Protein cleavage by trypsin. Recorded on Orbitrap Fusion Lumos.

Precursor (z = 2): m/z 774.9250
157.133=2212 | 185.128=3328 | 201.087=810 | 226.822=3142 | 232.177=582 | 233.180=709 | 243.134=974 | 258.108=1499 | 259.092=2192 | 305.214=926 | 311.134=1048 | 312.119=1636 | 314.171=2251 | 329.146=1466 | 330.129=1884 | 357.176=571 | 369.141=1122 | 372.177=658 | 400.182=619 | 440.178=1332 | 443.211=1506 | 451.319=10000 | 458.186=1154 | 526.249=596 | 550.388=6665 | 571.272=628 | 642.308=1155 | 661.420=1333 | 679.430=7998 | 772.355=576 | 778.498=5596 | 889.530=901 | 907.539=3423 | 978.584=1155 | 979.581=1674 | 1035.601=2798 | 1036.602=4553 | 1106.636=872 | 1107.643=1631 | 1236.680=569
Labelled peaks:
451.32	y1
550.39	y2
679.43	y3
778.50	y4
907.54	y5
978.58	y6
1035.60	y7
1106.64	y8
185.13	b2
314.17	b3
443.21	b4
571.27	b6
642.31	b7
661.42	y3-H2O
889.53	y5-H2O
157.13	a2
201.09	int EA
243.13	int LE
258.11	int EAG
259.09	int EE
312.12	int EEA-H2O
329.15	int EAGA
330.13	int EEA
357.18	int GAEV
372.18	int LEE
305.21	cleaved tag
First choice: ALEEAGAEVEVK(+304.21) (prob. 99%)
PTMs: a TMTpro tag on K12
Calculated monoisotopic mass: 1547.8367 Da
Precursor error: -0.8 ppm
Explained intensity: 77%
Bond coverage: 10 of 11
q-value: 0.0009